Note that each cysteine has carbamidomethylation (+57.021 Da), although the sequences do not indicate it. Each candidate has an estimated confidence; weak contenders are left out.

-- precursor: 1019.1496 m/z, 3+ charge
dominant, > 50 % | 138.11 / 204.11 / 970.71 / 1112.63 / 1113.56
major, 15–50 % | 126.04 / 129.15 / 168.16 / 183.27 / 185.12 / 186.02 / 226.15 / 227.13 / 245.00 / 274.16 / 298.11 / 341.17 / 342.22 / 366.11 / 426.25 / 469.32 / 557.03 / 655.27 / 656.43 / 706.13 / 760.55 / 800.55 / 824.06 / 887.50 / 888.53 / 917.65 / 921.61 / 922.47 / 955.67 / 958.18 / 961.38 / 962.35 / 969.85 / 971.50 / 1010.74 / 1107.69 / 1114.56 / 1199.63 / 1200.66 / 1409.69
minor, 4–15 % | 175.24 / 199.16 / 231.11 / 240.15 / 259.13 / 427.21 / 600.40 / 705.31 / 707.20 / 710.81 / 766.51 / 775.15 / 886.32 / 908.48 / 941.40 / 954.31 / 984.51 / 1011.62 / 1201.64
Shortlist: no peptide assigned
Precursor neutral mass: 3054.427 Da

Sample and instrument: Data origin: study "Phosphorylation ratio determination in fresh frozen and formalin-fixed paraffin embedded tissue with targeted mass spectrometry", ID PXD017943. Sampled organism(s): Homo sapiens. The sample: material: fresh frozen brain tissue; clinical group: normal brain. Acquisition instrument: Orbitrap Fusion Lumos. MS2 resolution: low (0.5 m/z tolerance).